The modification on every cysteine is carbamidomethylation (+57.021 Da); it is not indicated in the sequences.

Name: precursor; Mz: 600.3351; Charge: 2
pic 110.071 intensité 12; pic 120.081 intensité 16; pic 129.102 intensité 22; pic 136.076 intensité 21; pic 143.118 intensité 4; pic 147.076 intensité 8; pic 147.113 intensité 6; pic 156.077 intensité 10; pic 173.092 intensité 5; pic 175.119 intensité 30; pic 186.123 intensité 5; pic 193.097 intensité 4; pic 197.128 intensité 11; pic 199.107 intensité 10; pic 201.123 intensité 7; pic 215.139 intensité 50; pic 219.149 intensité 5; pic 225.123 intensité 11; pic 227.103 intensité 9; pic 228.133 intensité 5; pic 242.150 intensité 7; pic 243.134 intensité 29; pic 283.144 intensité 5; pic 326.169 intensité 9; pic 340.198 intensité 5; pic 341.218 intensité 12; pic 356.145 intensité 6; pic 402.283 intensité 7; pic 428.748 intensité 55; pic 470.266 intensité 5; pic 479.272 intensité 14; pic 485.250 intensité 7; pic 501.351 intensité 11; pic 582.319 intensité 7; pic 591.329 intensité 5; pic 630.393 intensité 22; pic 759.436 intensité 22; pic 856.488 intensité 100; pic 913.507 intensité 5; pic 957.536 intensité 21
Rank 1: ELTPEEVVKR - 99%
Elemental formula: C52H90N14O18
Monoisotopic mass: 1198.6558 Da
Error: -0.1 ppm
Intensity explained: 69%
Bond coverage: 7 of 9
Protein match: Retinal guanylyl cyclase 1 (GUCY2D, P55203)
Position in protein: 755-764
Organism: Bos taurus
Measured neutral mass: 1198.656 Da
Peptide ends: one end was not made by the enzyme
Residues whose order the peaks leave open: E1-L2, V8-K9
Peaks accounted for: 175.119: y1, 199.107: internal TP, 215.139: a2, 225.123: b2-H2O, 227.103: internal PE, 243.134: b2, 326.169: b3-H2O, 356.145: internal PEE, 402.283: y3, 428.748: y7^2, 470.266: y8-H2O^2, 479.272: y8^2, 501.351: y4, 591.329: p-H2O^2, 630.393: y5, 759.436: y6, 856.488: y7, 957.536: y8

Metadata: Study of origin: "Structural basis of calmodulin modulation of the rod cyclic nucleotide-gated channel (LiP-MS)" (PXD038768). The sample is from Bos taurus. The sample: material: rod outer segment membranes. Cleavage enzyme: trypsin. The peptide ions were fragmented by HCD; the mass spectrometer was Orbitrap Exploris 480.